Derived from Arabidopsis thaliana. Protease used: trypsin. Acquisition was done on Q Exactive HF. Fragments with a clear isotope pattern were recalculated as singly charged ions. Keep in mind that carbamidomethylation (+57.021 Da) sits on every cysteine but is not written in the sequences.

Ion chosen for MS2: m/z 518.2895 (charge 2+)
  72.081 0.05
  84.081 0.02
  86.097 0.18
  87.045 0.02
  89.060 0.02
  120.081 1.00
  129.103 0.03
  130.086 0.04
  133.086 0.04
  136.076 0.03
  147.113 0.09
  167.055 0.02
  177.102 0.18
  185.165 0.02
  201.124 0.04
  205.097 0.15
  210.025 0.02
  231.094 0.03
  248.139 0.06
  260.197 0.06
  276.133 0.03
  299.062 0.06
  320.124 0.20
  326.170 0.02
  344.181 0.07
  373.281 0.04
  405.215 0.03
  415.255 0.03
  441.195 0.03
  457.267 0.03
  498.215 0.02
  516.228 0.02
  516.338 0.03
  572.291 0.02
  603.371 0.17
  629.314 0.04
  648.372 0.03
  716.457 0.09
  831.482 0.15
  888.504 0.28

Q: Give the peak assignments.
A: 147.113: y1, 260.197: y2, 373.281: y3, 516.338: y4, 603.371: y5, 716.457: y6, 831.482: y7, 888.504: y8, 205.097: b2, 320.124: b3, 129.103: y1-H2O, 130.086: y1-NH3, 177.102: a2, 201.124: IS internal, 326.170: ISE[Methyl]-H2O internal, 344.181: ISE[Methyl] internal, 457.267: ISE[Methyl]L internal, 84.081: imm(K-NH3), 86.097: imm(L/I), 120.081: imm(F)

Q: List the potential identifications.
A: FGDISE[Methyl]LIK, probability 90%

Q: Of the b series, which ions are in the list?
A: b2 and b3.

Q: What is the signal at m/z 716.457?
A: Identity of m/z 716.457: y6 - the last 6 residues (ISELIK), charge 1+.

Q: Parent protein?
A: Eukaryotic translation initiation factor 2A (At1g73180, Q9CAT3), residues 417 to 425; it is shared, with other genes numbering 2.